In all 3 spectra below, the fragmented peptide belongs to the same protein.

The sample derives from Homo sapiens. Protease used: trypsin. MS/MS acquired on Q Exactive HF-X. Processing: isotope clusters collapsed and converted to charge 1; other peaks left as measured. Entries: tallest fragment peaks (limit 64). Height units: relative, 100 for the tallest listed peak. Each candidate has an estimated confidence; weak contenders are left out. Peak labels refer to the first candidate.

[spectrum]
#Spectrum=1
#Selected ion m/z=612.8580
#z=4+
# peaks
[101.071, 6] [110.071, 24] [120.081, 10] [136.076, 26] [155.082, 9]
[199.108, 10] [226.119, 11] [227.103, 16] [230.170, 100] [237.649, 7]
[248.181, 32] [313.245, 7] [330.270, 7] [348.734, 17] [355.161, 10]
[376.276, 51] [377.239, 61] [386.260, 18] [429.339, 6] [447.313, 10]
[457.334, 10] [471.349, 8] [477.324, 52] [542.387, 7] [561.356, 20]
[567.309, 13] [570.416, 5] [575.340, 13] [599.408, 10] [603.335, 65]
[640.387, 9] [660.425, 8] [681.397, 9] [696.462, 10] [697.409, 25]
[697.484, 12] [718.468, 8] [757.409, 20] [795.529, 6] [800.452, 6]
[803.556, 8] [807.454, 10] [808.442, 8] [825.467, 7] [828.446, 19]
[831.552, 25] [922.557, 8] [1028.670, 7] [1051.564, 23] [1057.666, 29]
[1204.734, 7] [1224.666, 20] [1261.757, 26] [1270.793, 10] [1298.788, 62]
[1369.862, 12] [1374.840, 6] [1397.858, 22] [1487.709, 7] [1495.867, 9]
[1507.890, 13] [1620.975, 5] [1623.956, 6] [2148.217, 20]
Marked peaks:
y1 +K[TMT6plex] 376.276
y2 +T 477.324
y3 +Y 640.387
y4 +G 697.409
y5 +Q 825.467
y7 +PE 1051.564
y9 +K[TMT6plex]V 1507.890
y10 +I 1620.975
b1 +[TMT6plex]-F 377.239
b3 +PE 603.335
b5 +PG 757.409
b6 +A 828.446
b8 +IK[TMT6plex] 1298.788
b9 +V 1397.858
b11 +PE 1623.956
y5-H2O 807.454
y5-NH3 808.442
y8-NH3²⁺ 567.309
a3 575.340
a6 800.452
a8 1270.793
a9 1369.862
internal PG 155.082
internal PE-CO 199.108
internal PGA 226.119
internal PE 227.103
internal PEQ 355.161
internal K[TMT6plex]V-CO 429.339
internal K[TMT6plex]V 457.334
internal IK[TMT6plex] 471.349
internal AIK[TMT6plex] 542.387
internal IK[TMT6plex]V 570.416
internal GAIK[TMT6plex] 599.408
internal PGAIK[TMT6plex] 696.462
internal PGAIK[TMT6plex]V 795.529
Q immonium 101.071
F immonium 120.081
Y immonium 136.076
intact tag 230.170
What it could be:
1. [TMT6plex]-FPEPGAIK[TMT6plex]VPEQGYTK[TMT6plex]	99%

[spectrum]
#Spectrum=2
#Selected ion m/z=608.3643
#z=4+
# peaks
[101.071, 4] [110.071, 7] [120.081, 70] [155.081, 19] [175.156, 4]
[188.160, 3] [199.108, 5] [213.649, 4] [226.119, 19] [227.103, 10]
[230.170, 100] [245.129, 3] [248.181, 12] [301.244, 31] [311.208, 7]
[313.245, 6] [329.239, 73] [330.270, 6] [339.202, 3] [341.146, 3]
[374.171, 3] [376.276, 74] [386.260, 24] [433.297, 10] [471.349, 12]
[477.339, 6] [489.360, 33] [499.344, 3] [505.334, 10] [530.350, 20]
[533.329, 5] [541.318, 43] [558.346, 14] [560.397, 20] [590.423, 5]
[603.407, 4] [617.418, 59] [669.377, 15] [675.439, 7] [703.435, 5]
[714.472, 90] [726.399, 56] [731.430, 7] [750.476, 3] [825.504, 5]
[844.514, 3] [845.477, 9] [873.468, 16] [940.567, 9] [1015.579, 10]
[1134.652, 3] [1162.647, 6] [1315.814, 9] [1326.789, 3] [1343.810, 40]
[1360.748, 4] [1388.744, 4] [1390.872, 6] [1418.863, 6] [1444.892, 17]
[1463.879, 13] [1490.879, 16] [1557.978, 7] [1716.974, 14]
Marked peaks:
y1 +K[TMT6plex] 376.276
y2 +I 489.360
y3 +A 560.397
y4 +G 617.418
y5 +P 714.472
y7 +PE 940.567
y9 +K[TMT6plex]F 1444.892
y10 +I 1557.978
b1 +[TMT6plex]-V 329.239
b3 +PD 541.318
b4 +Q 669.377
b5 +G 726.399
b6 +F 873.468
b8 +IK[TMT6plex] 1343.810
b9 +F 1490.879
b11 +PE 1716.974
y2-H2O 471.349
y6-H2O 825.504
y11-NH3²⁺ 844.514
b8-NH3 1326.789
a1 301.244
a6 845.477
a8 1315.814
internal PG 155.081
internal PE-CO 199.108
internal PGA 226.119
internal PE 227.103
internal FP 245.129
internal PGAI 339.202
internal PDQ 341.146
internal FPE 374.171
internal K[TMT6plex]F-CO 477.339
internal K[TMT6plex]F 505.334
internal GFIK[TMT6plex] 675.439
internal K[TMT6plex]FPE 731.430
Q immonium 101.071
F immonium 120.081
intact tag 230.170
What it could be:
1. [TMT6plex]-VPDQGFIK[TMT6plex]FPEPGAIK[TMT6plex]	99%

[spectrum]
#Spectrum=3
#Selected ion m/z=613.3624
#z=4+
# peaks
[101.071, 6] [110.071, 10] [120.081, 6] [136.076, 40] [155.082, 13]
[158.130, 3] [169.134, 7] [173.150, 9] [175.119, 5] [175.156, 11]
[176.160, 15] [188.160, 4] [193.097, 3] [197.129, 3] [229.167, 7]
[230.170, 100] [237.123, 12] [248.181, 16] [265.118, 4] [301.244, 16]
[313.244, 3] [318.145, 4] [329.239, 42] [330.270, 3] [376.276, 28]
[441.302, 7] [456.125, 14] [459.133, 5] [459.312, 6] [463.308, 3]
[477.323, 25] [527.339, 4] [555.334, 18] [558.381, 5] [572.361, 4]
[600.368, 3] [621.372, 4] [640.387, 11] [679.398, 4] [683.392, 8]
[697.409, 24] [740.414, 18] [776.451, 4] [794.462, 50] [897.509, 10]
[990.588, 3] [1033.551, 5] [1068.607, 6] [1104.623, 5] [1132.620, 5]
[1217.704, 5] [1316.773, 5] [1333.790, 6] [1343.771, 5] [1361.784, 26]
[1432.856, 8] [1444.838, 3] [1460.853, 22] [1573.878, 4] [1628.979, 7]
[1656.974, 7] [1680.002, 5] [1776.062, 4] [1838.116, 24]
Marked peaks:
y1 +K[TMT6plex] 376.276
y2 +T 477.323
y3 +Y 640.387
y4 +G 697.409
y5 +P 794.462
y7 +PV 990.588
b1 +[TMT6plex]-V 329.239
b3 +PE 555.334
b4 +Q 683.392
b5 +G 740.414
b8 +YTK[TMT6plex] 1361.784
b9 +V 1460.853
b11 +PV 1656.974
y2-H2O 459.312
y4-H2O 679.398
y5-H2O 776.451
b8-H2O 1343.771
b13-NH3²⁺ 897.509
a1 301.244
a3 527.339
a8 1333.790
a9 1432.856
a11 1628.979
internal PG 155.082
internal VP-CO 169.134
internal VP 197.129
internal YT-CO 237.123
internal YT 265.118
internal PGY 318.145
internal TK[TMT6plex]V 558.381
Q immonium 101.071
Y immonium 136.076
intact tag 230.170
What it could be:
1. [TMT6plex]-VPEQGYTK[TMT6plex]VPVPGYTK[TMT6plex]	99%

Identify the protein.
Small proline-rich protein 3 (SPRR3, Q9UBC9).

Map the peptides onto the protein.
VPDQGFIKFPEPGAIK (117-132), FPEPGAIKVPEQGYTK (125-140), VPEQGYTKVPVPGYTK (133-148).

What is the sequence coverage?
19%, that is 32 of 169 residues.